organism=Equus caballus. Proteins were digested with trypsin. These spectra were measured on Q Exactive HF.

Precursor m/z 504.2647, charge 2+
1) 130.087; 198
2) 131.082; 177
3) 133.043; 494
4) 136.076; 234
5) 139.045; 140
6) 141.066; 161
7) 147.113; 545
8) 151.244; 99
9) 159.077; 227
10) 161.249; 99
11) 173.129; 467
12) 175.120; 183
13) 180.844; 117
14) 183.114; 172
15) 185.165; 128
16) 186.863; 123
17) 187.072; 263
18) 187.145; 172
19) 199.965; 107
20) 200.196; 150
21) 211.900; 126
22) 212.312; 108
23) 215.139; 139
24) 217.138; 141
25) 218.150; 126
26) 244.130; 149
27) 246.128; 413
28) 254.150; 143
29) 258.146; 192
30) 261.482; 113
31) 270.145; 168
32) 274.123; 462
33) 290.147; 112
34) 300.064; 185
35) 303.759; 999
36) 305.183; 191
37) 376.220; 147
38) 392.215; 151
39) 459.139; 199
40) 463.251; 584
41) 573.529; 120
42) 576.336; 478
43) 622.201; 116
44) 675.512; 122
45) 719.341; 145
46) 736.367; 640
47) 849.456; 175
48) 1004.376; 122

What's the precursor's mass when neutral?
Neutral mass: 1006.515 Da; formula: (m/z − 1.00728) × 2.

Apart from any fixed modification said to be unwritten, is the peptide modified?
Reportable modification: yes; carbamidomethylation on C4.

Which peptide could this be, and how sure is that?
ASLC(cam)ISTQK, probability 0.99

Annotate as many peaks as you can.
ion	m/z
y1-NH3	130.09
a2	131.08
imm(C(cam))	133.04
b2-H2O	141.07
y1	147.11
b2	159.08
b3-H2O	254.15
y2-NH3	258.15
y3	376.22
y4	463.25
y5	576.34
y6-NH3	719.34
y6	736.37
y7	849.46

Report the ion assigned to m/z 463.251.
m/z 463.251 corresponds to y4, i.e. the last 4 residues (STQK), charge 1+.

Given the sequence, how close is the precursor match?
Theoretical m/z = 504.2631, thus error = +3.1 ppm.